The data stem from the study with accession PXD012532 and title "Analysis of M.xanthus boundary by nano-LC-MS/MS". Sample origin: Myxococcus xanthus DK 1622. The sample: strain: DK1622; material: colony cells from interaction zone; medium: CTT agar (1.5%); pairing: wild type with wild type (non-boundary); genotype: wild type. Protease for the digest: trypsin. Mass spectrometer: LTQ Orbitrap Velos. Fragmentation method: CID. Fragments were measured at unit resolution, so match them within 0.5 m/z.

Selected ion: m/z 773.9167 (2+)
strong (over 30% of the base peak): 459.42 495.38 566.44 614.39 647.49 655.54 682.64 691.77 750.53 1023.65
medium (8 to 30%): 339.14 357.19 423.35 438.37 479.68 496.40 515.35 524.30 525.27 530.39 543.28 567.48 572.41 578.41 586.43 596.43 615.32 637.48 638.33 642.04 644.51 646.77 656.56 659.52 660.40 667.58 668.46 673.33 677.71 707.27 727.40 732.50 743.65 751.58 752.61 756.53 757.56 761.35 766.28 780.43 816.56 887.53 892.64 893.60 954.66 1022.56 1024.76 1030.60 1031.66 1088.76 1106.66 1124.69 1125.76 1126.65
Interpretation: TTAGKPVIPSATWAF (firm)
Mods: none
Elemental formula: C73H111N17O20
Theoretical neutral mass: 1545.8191 Da
Error: -0.2 ppm
Explained intensity: 36%
Backbone bonds with an ion: 5 of 14
Protein match: Lipoprotein (MXAN_7039, Q1CWS1)
Termini: one end was not made by the enzyme
Residues the ladder does not order: T1-K5, P6-V7, I8-A11, W13-A14
Fragment ions: 423.35 -> y3 | 524.30 -> y4 | 892.64 -> y8 | 1088.76 -> y10 | 459.42 -> b5 | 655.54 -> b7 | 1023.65 -> b11 | 1124.69 -> b12 | 691.77 -> b14++ | 750.53 -> b8-H2O | 637.48 -> b7-H2O or y12++ | 682.64 -> y6 or b14-H2O++ | 656.56 -> b7 iso1 | 893.60 -> y8 iso1 | 1024.76 -> b11 iso1 | 1125.76 -> b12 iso1